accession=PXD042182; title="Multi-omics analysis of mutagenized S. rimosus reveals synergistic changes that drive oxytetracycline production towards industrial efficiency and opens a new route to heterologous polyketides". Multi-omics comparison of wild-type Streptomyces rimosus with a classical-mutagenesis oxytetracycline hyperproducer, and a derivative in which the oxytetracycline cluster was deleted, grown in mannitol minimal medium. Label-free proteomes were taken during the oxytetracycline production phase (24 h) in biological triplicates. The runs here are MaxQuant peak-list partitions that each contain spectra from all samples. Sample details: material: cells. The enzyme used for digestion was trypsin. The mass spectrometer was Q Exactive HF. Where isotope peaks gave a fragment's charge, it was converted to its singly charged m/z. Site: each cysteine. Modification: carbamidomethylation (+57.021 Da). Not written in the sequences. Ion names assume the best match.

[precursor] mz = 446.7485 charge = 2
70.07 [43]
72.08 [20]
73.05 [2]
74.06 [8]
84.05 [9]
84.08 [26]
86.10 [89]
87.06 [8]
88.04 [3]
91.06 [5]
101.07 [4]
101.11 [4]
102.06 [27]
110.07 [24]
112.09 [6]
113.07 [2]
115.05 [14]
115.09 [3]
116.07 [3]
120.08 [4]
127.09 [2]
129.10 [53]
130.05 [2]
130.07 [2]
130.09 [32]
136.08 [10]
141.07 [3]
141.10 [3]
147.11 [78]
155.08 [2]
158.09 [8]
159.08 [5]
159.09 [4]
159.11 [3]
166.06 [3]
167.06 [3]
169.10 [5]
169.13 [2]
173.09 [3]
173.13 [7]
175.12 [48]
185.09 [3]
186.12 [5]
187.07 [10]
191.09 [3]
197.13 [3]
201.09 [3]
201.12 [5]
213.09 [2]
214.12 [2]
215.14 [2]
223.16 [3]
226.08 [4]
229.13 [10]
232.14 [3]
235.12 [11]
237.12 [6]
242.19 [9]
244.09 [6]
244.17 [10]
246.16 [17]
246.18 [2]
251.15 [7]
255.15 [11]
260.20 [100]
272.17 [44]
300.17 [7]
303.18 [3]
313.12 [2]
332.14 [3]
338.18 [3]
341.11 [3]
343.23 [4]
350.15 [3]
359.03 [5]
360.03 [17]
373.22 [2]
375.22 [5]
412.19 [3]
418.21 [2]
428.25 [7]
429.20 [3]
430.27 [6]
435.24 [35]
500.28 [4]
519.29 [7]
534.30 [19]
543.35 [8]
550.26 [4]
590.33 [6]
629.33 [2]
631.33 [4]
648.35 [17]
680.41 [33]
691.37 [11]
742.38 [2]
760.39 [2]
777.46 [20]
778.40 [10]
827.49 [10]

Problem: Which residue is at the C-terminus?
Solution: Lysine, written K.

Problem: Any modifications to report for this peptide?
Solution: No reportable modification.

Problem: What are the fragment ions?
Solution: 147.11 = y1, 246.18 = y2, 343.23 = y3, 430.27 = y4, 543.35 = y5, 680.41 = y6, 777.46 = y7, 213.09 = b2, 350.15 = b3, 550.26 = b5, 129.10 = y1-H2O, 130.09 = y1-NH3, 332.14 = b3-H2O, 88.04 = a1, 185.09 = a2, 338.18 = int HLS, 435.24 = int PHLS, 70.07 = imm P, 72.08 = imm V, 84.08 = imm K-NH3, 86.10 = imm L/I, 101.11 = imm K, 110.07 = imm H

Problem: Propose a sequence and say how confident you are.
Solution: DPHLSPVK
Assignment confidence: 99%

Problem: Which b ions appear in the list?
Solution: b2, b3 and b5.

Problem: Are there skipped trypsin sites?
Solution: No missed cleavages.